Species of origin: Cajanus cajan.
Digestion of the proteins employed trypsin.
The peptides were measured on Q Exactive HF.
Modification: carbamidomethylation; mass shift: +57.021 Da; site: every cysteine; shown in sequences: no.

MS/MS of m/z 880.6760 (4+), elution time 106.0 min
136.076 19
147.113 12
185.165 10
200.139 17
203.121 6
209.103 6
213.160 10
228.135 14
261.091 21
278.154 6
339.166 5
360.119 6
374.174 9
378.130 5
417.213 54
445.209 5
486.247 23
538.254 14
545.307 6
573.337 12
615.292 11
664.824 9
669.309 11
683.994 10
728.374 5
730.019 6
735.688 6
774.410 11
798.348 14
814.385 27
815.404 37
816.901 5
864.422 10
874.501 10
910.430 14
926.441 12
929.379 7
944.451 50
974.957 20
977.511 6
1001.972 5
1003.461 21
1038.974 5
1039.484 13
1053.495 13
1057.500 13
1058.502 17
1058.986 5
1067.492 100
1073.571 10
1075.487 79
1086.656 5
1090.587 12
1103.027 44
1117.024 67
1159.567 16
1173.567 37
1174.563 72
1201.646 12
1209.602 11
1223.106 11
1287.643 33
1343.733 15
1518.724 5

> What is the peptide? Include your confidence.
TASRPWDKDRDGFVMGEGAGVLVMESLEHAMK
Reliability: very strong
Could also be: nothing close

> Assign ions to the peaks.
ion	m/z
y1	147.113
internal-VL-28	185.165
internal-HA	209.103
internal-VL	213.160
internal-AGV	228.135
internal-ME	261.091
y2	278.154
y4	486.247
y9^2	538.254
y5	615.292
b11^2	664.824
b18^3	669.309
y6	728.374
b7	814.385
y7	815.404
b16^2	910.430
y8-18	926.441
y8	944.451
b17^2	974.957
b18^2	1003.461
b19^2	1038.974
b9-18	1039.484
b9	1057.500
b20-18^2	1058.502
b20-17^2	1058.986
b20^2	1067.492
y9	1075.487
b21^2	1117.024
b22^2	1173.567
y10	1174.563
b23^2	1223.106
y11	1287.643
Probable co-eluting peptide: EQVFSTYSDNQPGVLIQVFEGER (3+), giving y7 864.422, y8 977.511, y9 1090.587, y12 1343.733